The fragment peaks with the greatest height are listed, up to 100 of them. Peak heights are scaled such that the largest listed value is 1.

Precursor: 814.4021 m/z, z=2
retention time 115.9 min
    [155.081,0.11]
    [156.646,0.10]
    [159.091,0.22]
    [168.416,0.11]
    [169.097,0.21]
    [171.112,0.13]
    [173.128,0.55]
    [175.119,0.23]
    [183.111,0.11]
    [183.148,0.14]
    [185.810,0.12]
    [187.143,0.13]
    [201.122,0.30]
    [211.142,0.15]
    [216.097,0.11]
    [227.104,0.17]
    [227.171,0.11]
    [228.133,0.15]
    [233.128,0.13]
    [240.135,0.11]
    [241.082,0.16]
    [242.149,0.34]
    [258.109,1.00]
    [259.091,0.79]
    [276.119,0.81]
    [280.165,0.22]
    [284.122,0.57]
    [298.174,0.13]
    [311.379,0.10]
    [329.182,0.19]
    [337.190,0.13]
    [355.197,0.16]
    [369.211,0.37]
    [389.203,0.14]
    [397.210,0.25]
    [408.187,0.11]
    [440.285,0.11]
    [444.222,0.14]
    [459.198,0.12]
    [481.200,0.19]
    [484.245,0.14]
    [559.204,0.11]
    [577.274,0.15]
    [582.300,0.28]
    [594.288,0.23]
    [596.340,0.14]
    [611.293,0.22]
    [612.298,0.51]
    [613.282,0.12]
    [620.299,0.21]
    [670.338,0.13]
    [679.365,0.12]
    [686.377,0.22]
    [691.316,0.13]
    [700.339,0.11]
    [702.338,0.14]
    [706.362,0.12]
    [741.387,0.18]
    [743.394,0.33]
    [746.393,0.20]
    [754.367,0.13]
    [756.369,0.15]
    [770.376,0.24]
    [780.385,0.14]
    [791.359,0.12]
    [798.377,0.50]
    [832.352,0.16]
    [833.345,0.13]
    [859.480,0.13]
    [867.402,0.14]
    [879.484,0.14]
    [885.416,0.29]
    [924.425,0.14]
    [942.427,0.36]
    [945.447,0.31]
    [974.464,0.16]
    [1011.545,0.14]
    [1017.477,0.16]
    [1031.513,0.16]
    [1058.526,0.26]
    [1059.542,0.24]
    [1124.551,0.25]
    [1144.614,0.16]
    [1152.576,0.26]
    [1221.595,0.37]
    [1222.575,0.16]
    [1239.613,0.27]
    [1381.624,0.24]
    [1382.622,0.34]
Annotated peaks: 276.119 is y2 +QE, 389.203 is y3 +L, 686.377 is y6 +PLS, 743.394 is y7 +G, 169.097 is b2 +PA, 284.122 is b3 +D, 397.210 is b4 +I, 484.245 is b5 +S, 612.298 is b6 +Q, 798.377 is b7 +W, 885.416 is b8 +S, 942.427 is b9 +G, 1152.576 is b11 +PL, 1239.613 is b12 +S, 258.109 is y2-H2O, 259.091 is y2-NH3, 594.288 is b6-H2O, 867.402 is b8-H2O, 924.425 is b9-H2O, 1221.595 is b12-H2O, 1222.575 is b12-NH3, 369.211 is a4, 155.081 is internal GP, 173.128 is internal IS-CO, 183.111 is internal IS-H2O, 201.122 is internal IS, 216.097 is internal SQ, 242.149 is internal LQ, 280.165 is internal PLS-H2O, 298.174 is internal PLS, 329.182 is internal ISQ, 355.197 is internal SGPL, 459.198 is internal QWSG, 159.091 is immonium W
Peptide candidates:
  PADISQWSGPLSLQE - 99%
Precursor error: +0.4 ppm; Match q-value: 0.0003; Measured neutral mass: 1626.790 Da; Termini: one end was not made by the enzyme; Order taken from the database: P1-A2, P10-L11, Q14-E15

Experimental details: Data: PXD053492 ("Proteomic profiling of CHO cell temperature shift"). The sample derives from Cricetulus griseus. Digestion protease: trypsin. The instrument in this experiment was Orbitrap Eclipse; ions were fragmented by HCD.